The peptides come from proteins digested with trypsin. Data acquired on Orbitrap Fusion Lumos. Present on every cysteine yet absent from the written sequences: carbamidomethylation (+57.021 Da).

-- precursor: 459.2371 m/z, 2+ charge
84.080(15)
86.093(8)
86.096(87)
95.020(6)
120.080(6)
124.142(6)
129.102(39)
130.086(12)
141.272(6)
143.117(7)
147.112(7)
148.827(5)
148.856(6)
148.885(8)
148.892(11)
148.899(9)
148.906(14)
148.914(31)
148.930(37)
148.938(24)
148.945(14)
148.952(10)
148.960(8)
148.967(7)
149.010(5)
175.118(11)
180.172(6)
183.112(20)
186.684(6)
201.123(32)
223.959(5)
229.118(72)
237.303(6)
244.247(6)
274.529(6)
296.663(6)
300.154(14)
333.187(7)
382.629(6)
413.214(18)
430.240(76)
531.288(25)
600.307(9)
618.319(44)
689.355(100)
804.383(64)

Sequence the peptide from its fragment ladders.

The precursor ion at m/z 459.2371 carries charge 2+, so its neutral mass is 916.460 Da.

y-ion ladder, read starting at the C-terminus, from H2O plus a proton (19.018):
y1 175.118: +156.100 = R
y3 333.187: +158.069 = a mass that would fit A + S, or G + T
y4 430.240: +97.053 = P
y5 531.288: +101.048 = T
y6 618.319: +87.031 = S
y7 689.355: +71.036 = A
y8 804.383: +115.028 = D
Interval from the last y ion to the full peptide (MH+): 113.08 = L/I

The b ladder begins at 1.007 (a proton) and is read from the N-terminus:
b2 229.118: +228.111 = a mass that would fit D + L/I, or E + V, or M + P
b3 300.154: +71.036 = A

That gives LDASTP(158.069 Da)R; these steps do not settle the rest. Each L may be isoleucine.

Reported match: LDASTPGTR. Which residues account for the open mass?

- GT: calculated 158.069, observed 158.069
Its calculated mass is 916.461 Da, and the precursor gives 916.460.

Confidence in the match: confident
Explained peaks:
  175.118 y1 +R
  333.187 y3 +GT
  430.240 y4 +P
  531.288 y5 +T
  618.319 y6 +S
  689.355 y7 +A
  804.383 y8 +D
  229.118 b2 +LD
  300.154 b3 +A
  413.214 y4-NH3
  600.307 y6-H2O
  201.123 a2
  86.096 Imm-L/I